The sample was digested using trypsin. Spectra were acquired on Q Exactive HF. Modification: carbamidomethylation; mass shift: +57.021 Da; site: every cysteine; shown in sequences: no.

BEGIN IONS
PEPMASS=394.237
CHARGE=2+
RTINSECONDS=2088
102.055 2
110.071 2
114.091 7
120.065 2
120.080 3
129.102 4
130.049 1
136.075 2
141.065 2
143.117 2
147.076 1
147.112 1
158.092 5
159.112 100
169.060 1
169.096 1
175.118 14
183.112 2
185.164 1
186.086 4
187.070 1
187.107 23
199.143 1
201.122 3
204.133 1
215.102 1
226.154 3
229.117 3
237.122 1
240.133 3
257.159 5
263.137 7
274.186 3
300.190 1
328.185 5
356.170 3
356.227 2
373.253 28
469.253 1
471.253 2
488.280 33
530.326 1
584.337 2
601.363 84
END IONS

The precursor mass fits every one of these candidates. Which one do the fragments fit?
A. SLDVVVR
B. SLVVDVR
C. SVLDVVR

Selected: C, SVLDVVR.

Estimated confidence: 0.99
Assigned peaks:
159.11 → a2
601.36 → y5
488.28 → y4
373.25 → y3
187.11 → b2
175.12 → y1
158.09 → y1-NH3
257.16 → y2-NH3
328.19 → internal-VLD
274.19 → y2
229.12 → internal-LD
201.12 → internal-LD-CO
356.23 → y3-NH3
584.34 → y5-NH3
471.25 → y4-NH3
199.14 → internal-VV
169.10 → b2-H2O
215.10 → internal-DV
300.19 → b3